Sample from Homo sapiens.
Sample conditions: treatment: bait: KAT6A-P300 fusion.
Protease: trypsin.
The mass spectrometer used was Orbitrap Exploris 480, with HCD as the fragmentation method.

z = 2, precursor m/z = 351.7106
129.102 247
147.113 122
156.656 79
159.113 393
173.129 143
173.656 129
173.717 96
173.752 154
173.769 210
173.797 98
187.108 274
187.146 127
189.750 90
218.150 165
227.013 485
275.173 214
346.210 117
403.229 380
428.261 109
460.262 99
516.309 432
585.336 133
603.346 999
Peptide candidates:
#1 VSLGAGAK | 99%
Molecular formula: C30H55N9O10
Monoisotopic mass: 701.4072 Da
Matched intensity: 66%
Backbone bonds with an ion: 7 of 7
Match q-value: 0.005
Protein match: Nucleophosmin (NPM1, P06748)
Location: 47-54
Observed mass: 701.407 Da
Specificity: one end was not made by the enzyme
Annotation: [(129.102, "y1-H2O"), (147.113, "y1"), (159.113, "a2"), (187.108, "b2"), (218.150, "y2"), (275.173, "y3"), (346.210, "y4"), (403.229, "y5"), (516.309, "y6"), (585.336, "y7-H2O"), (603.346, "y7")]